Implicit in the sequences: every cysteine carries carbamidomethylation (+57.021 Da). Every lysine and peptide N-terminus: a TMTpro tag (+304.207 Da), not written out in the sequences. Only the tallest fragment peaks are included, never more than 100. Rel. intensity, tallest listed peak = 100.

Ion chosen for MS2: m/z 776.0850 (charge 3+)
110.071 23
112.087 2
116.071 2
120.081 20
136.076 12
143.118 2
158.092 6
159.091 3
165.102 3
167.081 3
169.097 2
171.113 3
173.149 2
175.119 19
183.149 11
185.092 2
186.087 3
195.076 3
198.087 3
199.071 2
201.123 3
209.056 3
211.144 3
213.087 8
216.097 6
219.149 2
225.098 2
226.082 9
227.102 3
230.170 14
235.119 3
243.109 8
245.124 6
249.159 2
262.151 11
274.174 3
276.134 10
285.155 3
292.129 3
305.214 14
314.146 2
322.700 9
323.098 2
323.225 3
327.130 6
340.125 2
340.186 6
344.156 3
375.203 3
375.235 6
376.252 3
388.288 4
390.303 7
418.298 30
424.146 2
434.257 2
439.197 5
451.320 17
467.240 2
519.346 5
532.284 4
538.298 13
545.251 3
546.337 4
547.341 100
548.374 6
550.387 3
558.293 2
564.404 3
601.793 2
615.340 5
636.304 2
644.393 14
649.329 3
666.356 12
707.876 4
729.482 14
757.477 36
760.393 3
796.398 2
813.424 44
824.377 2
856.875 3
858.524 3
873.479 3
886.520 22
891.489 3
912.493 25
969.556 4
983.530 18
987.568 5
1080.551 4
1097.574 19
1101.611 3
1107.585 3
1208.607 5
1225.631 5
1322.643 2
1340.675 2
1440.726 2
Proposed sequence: LEPIETNQNAVFQYISR, probability 99%
Modifications: only the fixed ones; Chemical formula: C98[13C]7H165N25[15N]2O32; Calculated mass: 2325.2290 Da; Bond coverage: 16 of 16; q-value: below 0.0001; Protein match: Zinc finger protein 800 (ZNF800, Q2TB10); Protein positions: 133-149; Species: Homo sapiens
Annotation:
y1 +R 175.12
y2 +S 262.15
y3 +I 375.24
y4 +Y 538.30
y5 +Q 666.36
y6 +F 813.42
y7 +V 912.49
y8 +A 983.53
y9 +N 1097.57
y10 +Q 1225.63
y12 +TN 1440.73
b1 +L 418.30
b2 +E 547.34
b3 +P 644.39
b4 +I 757.48
b5 +E 886.52
b6 +T 987.57
b7 +N 1101.61
y1-NH3 158.09
y2-NH3 245.12
y5-NH3 649.33
y6-NH3 796.40
y9-NH3 1080.55
y10-NH3 1208.61
y11-NH3 1322.64
b6-H2O 969.56
a1 390.30
a2 519.35
a4 729.48
a5 858.52
int. AV-CO 143.12
int. AV 171.11
int. PI-CO 183.15
int. NA 186.09
int. TN-H2O 198.09
int. IS 201.12
int. PI 211.14
int. TN 216.10
int. EP 227.10
int. NQ 243.11
int. FQ 276.13
int. NAV 285.16
int. QY 292.13
int. QNA 314.15
int. EPI 340.19
int. TNQ 344.16
int. VFQ 375.20
int. FQY 439.20
R-NH3 immonium 112.09
F immonium 120.08
Y immonium 136.08
intact tag 305.21

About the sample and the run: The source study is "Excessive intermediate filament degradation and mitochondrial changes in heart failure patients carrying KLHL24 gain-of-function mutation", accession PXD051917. The sample was taken from Homo sapiens. Cleavage enzyme: trypsin. The instrument was Orbitrap Exploris 480, and the fragmentation method was HCD.